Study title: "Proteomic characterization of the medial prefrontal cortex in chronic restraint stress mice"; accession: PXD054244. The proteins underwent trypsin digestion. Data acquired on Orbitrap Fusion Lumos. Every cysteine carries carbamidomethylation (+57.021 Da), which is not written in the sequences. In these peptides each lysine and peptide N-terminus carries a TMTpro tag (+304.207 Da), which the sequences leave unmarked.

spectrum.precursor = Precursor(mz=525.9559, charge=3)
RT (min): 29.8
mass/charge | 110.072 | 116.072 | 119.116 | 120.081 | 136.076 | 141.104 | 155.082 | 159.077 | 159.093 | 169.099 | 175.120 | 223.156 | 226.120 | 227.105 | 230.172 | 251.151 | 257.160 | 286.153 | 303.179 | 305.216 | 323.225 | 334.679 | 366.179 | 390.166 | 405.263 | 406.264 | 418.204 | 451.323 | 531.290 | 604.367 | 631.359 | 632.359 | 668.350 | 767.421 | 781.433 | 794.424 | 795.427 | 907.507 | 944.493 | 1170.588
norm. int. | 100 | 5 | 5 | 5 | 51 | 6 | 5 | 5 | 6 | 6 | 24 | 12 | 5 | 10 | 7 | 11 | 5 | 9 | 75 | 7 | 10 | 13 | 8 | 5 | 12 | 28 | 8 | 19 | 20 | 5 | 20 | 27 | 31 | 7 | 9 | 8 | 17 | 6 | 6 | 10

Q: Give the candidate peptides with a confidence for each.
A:
1. TPEYLHIDQR, probability 0.99

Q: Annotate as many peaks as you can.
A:
110.072  imm(H)
136.076  imm(Y)
175.120  y1
223.156  LH-CO internal
227.105  PE internal
251.151  LH internal
286.153  y2-NH3
303.179  y2
305.216  whole tag
334.679  y5^2+
366.179  HID internal
390.166  PEY internal
406.264  b1
418.204  y3
531.290  y4
604.367  a3
632.359  b3
668.350  y5
781.433  y6
795.427  b4
944.493  y7
1170.588  y9

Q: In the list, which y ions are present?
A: y1, y2, y3, y4, y5, y6, y7 and y9.

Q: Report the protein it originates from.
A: GTP-binding protein 1 (Gtpbp1, O08582), residues 547 to 556.

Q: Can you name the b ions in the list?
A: b1, b3 and b4.

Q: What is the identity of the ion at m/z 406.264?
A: m/z 406.264 is labelled b1, which refers to the first residue (T), charge 1+.